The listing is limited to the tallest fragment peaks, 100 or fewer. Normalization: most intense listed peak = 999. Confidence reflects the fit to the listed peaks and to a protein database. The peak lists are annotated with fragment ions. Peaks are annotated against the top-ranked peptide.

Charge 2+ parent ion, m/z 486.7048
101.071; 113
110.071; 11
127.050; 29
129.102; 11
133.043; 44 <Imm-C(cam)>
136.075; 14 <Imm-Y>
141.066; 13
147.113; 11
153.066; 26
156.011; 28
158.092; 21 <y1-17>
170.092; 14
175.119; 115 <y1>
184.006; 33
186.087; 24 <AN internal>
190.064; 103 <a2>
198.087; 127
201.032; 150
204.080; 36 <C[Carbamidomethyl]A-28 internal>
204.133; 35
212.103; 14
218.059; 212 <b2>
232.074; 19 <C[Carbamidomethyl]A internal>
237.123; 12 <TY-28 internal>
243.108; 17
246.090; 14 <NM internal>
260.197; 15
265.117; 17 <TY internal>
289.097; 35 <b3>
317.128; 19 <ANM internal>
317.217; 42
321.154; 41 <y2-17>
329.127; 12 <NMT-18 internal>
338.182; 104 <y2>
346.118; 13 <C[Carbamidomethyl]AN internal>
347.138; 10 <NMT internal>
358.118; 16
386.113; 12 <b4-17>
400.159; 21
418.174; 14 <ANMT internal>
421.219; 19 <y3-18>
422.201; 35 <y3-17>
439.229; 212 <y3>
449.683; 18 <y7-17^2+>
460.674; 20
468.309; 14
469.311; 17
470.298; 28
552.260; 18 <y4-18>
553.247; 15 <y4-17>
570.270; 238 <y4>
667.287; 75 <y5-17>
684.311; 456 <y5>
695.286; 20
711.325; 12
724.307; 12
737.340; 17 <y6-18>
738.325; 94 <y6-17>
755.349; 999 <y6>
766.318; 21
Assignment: GC[Carbamidomethyl]ANMTYR
Confidence: 0.99
Modifications: carbamidomethylation on C2; Elemental formula: C38H61N13O13S2; Calculated monoisotopic mass: 971.3953 Da; Precursor mass error: -0.3 ppm; Backbone bonds with an ion: 6 of 7; Precursor neutral mass: 971.395 Da

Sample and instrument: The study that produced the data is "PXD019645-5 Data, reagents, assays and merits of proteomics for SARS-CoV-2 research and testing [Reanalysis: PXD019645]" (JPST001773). Proteins were subjected to digestion with trypsin. MS instrument: Orbitrap Fusion Lumos.